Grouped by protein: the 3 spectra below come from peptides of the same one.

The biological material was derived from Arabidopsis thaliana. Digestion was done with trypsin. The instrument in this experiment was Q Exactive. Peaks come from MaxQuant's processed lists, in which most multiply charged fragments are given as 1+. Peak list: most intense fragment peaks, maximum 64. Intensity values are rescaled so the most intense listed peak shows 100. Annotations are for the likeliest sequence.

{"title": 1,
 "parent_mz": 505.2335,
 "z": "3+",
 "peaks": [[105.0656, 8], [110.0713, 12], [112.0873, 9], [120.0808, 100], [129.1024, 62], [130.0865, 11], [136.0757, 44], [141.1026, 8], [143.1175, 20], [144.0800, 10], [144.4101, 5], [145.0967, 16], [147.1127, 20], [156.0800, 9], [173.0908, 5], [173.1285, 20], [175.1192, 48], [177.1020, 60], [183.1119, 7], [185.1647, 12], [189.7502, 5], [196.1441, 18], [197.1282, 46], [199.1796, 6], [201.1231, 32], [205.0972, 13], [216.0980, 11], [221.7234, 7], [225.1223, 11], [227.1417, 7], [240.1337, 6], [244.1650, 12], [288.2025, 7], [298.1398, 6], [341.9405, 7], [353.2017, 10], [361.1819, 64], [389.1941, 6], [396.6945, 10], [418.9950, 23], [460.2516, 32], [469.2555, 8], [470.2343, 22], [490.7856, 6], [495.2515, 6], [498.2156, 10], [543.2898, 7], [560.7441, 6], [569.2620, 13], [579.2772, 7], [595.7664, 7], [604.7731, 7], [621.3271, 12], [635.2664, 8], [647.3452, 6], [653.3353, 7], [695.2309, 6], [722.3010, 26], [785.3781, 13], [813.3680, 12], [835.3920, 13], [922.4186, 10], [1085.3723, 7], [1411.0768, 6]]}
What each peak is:
- y1 +R, 175.1192
- y3 +YC[+57.0215], 498.2156
- y4 +H, 635.2664
- y5 +S, 722.3010
- y6 +L, 835.3920
- y7 +S, 922.4186
- y9 2+ +NT, 569.2620
- y10 2+ +A, 604.7731
- b2 +GF, 205.0972
- y9-NH3 2+, 560.7441
- y10-H2O 2+, 595.7664
- a2, 177.1020
- immonium H, 110.0713
- immonium R-NH3, 112.0873
- immonium F, 120.0808
- immonium Y, 136.0757
Interpretation: GFTANTSLSHYC[+57.0215]R - almost certain

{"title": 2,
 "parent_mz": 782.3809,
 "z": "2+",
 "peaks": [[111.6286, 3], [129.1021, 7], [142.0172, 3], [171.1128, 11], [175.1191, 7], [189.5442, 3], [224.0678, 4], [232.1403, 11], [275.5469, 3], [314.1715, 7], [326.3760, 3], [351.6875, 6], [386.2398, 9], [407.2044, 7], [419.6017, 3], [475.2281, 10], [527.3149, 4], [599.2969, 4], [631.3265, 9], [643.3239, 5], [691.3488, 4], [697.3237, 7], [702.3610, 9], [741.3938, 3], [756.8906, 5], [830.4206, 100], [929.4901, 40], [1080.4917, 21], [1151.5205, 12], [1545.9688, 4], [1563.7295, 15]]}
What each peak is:
- y1 +R, 175.1191
- y2 +G, 232.1403
- y4 +NE, 475.2281
- y5 +R, 631.3265
- y6 +A, 702.3610
- y7 +Q, 830.4206
- y8 +V, 929.4901
- y9 +C[+47.9847], 1080.4917
- y10 +A, 1151.5205
- y12 2+ +LE, 697.3237
- b2 +VA, 171.1128
- y7-NH3 2+, 407.2044
- int ALE, 314.1715
Interpretation: VALEAC[+47.9847]VQARNEGR - highly likely

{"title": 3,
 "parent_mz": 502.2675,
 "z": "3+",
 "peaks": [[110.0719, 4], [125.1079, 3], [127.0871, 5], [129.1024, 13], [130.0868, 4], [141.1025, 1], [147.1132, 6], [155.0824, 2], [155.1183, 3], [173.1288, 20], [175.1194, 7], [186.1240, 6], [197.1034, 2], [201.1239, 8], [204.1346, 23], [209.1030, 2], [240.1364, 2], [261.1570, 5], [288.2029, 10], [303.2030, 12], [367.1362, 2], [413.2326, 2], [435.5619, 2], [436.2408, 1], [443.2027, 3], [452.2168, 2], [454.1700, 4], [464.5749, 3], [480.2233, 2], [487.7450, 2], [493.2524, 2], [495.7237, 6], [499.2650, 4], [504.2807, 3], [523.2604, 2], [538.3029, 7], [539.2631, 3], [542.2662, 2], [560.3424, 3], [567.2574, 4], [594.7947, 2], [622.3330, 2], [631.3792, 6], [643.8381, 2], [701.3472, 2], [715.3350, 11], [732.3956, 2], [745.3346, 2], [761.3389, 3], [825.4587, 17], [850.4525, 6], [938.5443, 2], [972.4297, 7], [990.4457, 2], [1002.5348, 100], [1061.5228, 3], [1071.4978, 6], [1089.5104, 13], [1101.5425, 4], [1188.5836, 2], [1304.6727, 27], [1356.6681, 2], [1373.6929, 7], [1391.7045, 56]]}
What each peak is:
- y1 +K, 147.1132
- y2 +G, 204.1346
- y3 +V, 303.2030
- y6 +GTV, 560.3424
- y7 +A, 631.3792
- y8 +H[+57.0215], 825.4587
- y8 2+, 413.2326
- y9 +I, 938.5443
- y10 2+ +H, 538.3029
- y13 +GGD, 1304.6727
- y13 3+, 435.5619
- y14 +S, 1391.7045
- y14 3+, 464.5749
- b2 +LS, 201.1239
- b6, 567.2574
- y1-H2O, 129.1024
- y1-NH3, 130.0868
- y2-H2O, 186.1240
- y13-H2O 2+, 643.8381
- y14-H2O, 1373.6929
- b3-H2O, 240.1364
- a2, 173.1288
- int GGDH, 367.1362
- immonium H, 110.0719
Interpretation: LSGGDHIH[+57.0215]AGTVVGK - highly likely

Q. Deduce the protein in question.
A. Ribulose bisphosphate carboxylase large chain (rbcL, O03042).

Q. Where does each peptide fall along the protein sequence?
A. GFTANTSLSHYCR (273-285), LSGGDHIHAGTVVGK (320-334), VALEACVQARNEGR (422-435).

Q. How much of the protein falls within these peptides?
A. Coverage = 42/479 residues = 9%.